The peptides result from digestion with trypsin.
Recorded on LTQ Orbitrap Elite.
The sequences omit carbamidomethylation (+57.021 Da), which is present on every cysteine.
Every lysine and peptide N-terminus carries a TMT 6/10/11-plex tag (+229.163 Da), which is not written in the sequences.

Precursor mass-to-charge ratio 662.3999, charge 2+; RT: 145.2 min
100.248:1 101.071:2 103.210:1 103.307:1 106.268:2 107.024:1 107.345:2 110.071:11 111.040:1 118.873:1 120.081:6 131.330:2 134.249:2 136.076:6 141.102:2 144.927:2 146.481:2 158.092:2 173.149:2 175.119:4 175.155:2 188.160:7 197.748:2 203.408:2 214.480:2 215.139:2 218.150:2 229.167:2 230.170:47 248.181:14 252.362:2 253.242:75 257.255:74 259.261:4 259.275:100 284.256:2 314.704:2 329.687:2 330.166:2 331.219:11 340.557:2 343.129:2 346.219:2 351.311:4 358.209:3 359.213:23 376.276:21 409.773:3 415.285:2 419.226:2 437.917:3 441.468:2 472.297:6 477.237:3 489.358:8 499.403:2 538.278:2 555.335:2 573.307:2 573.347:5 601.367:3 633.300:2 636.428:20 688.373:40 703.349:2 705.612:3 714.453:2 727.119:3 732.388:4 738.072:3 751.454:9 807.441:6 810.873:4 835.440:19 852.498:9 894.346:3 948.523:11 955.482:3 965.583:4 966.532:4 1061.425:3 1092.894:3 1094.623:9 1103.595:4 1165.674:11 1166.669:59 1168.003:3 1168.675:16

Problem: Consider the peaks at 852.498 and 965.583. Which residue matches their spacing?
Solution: Taking the difference yields 113.085, in agreement with leucine or isoleucine (L/I), residue mass 113.084.

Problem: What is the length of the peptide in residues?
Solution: Residues: 7.

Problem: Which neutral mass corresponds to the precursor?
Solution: The m/z less the proton mass (1.00728), all multiplied by 2, is 1322.785 Da.

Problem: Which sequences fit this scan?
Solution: ELTDFIK, very strong, 99%

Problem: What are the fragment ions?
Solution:
376.276  y1
489.358  y2
636.428  y3
751.454  y4
852.498  y5
965.583  y6
359.213  b1
472.297  b2
573.347  b3
688.373  b4
835.440  b5
948.523  b6
555.335  b3-H2O
331.219  a1
807.441  a5
330.166  internal-LTD
477.237  internal-LTDF
120.081  imm. F
230.170  tag ion

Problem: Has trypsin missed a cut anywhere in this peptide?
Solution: No missed sites.

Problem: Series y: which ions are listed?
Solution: y1, y2, y3, y4, y5 and y6.

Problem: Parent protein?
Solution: Dynein heavy chain, axonemal (MGAL_10B063050, A0A8B6DPS1), residues 1098 to 1104; it is shared, with other genes numbering 1.